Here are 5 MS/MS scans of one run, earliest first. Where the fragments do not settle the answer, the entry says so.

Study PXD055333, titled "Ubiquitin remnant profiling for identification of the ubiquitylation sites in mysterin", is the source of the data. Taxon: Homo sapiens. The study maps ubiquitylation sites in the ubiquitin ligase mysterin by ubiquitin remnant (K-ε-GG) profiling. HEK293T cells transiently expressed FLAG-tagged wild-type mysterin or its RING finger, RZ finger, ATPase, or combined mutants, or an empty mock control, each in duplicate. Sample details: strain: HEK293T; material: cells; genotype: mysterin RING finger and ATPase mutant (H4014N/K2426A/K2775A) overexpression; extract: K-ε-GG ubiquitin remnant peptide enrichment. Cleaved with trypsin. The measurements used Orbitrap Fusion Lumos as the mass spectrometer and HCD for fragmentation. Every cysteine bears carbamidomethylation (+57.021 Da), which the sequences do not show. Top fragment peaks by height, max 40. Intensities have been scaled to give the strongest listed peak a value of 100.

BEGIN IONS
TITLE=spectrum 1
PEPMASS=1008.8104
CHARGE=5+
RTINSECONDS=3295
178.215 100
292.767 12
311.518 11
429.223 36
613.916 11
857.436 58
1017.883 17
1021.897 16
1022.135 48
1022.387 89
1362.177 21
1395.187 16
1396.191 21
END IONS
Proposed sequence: not identified

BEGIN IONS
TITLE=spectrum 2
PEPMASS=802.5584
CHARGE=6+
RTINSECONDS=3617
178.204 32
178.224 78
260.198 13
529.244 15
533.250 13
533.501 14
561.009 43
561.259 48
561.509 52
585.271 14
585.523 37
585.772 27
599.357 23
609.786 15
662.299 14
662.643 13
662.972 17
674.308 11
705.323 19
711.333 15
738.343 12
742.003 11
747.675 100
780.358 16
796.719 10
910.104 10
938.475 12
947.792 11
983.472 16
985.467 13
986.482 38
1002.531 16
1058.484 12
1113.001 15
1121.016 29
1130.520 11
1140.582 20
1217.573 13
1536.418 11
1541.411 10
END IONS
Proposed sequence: no reliable match

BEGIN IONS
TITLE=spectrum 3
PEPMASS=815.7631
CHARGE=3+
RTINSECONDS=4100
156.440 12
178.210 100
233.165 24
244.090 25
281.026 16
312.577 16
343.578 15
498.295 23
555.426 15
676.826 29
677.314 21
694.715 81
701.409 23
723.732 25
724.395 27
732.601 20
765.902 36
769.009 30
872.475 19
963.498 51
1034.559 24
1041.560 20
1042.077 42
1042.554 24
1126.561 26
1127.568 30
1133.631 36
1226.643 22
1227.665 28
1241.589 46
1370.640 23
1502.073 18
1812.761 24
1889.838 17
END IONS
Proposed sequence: unknown

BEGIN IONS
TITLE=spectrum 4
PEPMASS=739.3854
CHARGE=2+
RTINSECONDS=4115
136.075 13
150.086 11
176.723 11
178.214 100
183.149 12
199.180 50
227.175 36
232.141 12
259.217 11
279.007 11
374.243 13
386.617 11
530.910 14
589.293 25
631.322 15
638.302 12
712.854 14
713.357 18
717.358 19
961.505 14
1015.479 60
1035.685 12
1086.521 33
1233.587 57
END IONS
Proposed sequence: no peptide assigned

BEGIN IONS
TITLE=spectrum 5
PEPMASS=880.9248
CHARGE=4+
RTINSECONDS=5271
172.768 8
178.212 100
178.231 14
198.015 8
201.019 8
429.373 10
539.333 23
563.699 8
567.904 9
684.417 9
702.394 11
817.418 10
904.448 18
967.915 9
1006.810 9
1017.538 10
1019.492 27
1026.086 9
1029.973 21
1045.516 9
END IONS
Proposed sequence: no peptide assigned